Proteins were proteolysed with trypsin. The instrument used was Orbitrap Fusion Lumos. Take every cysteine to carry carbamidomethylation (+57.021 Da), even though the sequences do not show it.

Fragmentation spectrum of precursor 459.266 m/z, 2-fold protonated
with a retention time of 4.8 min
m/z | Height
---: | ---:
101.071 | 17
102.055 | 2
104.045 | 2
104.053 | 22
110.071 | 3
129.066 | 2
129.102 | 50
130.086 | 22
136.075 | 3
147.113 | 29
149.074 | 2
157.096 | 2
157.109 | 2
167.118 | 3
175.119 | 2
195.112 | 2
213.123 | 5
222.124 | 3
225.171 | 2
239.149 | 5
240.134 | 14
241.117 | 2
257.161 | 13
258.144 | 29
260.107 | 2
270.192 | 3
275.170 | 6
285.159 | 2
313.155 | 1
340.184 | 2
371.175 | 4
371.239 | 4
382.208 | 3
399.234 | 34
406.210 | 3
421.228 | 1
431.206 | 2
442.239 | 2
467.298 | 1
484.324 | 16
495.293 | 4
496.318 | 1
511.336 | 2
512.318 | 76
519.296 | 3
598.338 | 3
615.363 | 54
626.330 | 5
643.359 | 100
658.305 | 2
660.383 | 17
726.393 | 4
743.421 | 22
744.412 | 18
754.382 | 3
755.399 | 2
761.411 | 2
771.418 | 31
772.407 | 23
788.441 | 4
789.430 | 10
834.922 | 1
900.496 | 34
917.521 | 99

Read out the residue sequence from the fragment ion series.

The precursor at m/z 459.266 with charge 2+ has a neutral mass of 916.517 Da.

y series, read from the C-terminus, starting from water plus a proton (19.018):
y1 147.113: +128.095 = K
y2 275.170: +128.057 = Q
y3 406.210: +131.040 = M
y4 519.296: +113.086 = L/I
MH+ - last y ion: 398.23 = a gap of unknown composition

b series, reading in from the N-terminus, initial value a proton (1.007):
b2 270.192: +269.185 = a gap (could be L/I + R, in either order)
b3 399.234: +129.042 = E
b4 512.318: +113.084 = L/I
b5 643.359: +131.041 = M
b6 771.418: +128.059 = Q
From the final b ion to the full peptide (MH+, water subtracted): 128.10 = K

So far the sequence reads {269.185}ELMQK, with masses in place of the unread parts. L stands for leucine or isoleucine, which have the same mass.

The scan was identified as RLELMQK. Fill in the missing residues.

269.185 = RL (calculated 269.185)
Calculated mass 916.516 Da; observed 916.517 Da.

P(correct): 99%
Explained peaks:
101.071  Imm-Q
102.055  Imm-E
104.053  Imm-M
129.102  y1-H2O
130.086  y1-NH3
147.113  y1
257.161  y2-H2O
258.144  y2-NH3
260.107  internal MQ
270.192  b2
275.170  y2
371.239  a3
382.208  b3-NH3
399.234  b3
406.210  y3
484.324  a4
495.293  b4-NH3
512.318  b4
519.296  y4
615.363  a5
626.330  b5-NH3
643.359  b5
743.421  a6
771.418  b6
917.521  prec